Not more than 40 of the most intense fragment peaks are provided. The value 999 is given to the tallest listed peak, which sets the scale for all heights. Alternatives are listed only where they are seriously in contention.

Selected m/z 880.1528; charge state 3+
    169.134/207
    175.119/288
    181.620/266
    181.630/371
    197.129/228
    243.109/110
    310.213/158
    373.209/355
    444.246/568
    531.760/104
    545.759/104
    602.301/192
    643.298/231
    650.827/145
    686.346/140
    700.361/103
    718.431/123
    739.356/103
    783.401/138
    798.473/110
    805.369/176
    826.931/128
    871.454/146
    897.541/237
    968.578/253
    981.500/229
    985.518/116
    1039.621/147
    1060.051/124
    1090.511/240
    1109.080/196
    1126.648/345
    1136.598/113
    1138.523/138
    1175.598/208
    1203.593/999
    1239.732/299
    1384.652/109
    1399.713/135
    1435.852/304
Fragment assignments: 373.209 [y3 +PEK], 444.246 [y4 +A], 798.473 [y7 +QLI], 897.541 [y8 +V], 968.578 [y9 +A], 1039.621 [y10 +A], 1126.648 [y11 +S], 1239.732 [y12 +L], 1435.852 [y14 +PV], 718.431 [y14^2+], 1090.511 [b10], 545.759 [b10^2+], 1203.593 [b11 +I], 602.301 [b11^2+], 650.827 [b12^2+ +P], 1399.713 [b13 +V], 700.361 [b13^2+], 871.454 [b17^2+], 826.931 [b16-H2O^2+], 1175.598 [a11], 169.134 [PV-CO internal], 197.129 [PV internal], 243.109 [AGN internal], 310.213 [IPV internal]
Match: NFGAGNREPFIPVLSAAVQLIAPEK, 90%
Elemental formula: C121H192N32O34
Calculated mass: 2637.4279 Da
Bonds covered: 11 of 24
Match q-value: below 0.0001
Observed mass: 2637.437 Da
Order taken from the database: N1-F10, Q19-I21, P23-K25

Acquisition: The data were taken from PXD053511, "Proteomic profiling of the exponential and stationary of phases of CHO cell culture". Sample organism: Cricetulus griseus. Digestion protease: trypsin. The mass spectrometer used was Orbitrap Eclipse, with HCD as the fragmentation method.